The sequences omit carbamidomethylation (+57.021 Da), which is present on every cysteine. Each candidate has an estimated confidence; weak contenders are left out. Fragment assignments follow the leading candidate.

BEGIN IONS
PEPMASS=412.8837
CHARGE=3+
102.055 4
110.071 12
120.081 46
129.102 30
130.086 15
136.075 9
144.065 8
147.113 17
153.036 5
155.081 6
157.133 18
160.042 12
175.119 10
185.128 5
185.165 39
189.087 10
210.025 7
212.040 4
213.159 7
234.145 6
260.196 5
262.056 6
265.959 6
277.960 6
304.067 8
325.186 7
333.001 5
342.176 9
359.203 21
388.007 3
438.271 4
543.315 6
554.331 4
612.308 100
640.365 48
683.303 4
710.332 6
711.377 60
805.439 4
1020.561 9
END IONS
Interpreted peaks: 147.113 y1 +K, 260.196 y2 +L, 554.331 y4 +FF, 805.439 y6 +NH, 1020.561 y8 +SK, 683.303 b6, 129.102 y1-H2O, 130.086 y1-NH3, 189.087 a2, 110.071 imm(H), 120.081 imm(F)
Suggested sequence: DTSKNHFFLK
Conf.: high, 90%
Competing matches: none
Mods: none; Formula: C57H85N15O16; Share of listed intensity explained: 26%; Backbone bonds with an ion: 5 of 9; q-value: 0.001; Peptide ends: one end was not made by the enzyme; Order not fixed by the main ion series: D1-T2, S3-K4, N5-H6

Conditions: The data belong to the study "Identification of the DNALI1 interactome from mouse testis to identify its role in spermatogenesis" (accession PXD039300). Origin (species): Mus musculus. Sample details: material: testis; genotype: wild type; treatment: anti-DNALI1 immunoprecipitation; extract: anti-DNALI1 immunoprecipitate; method: Orbitrap Fusion HCD DDA. Protease: trypsin. Note that fragments of known charge are reported as if singly charged.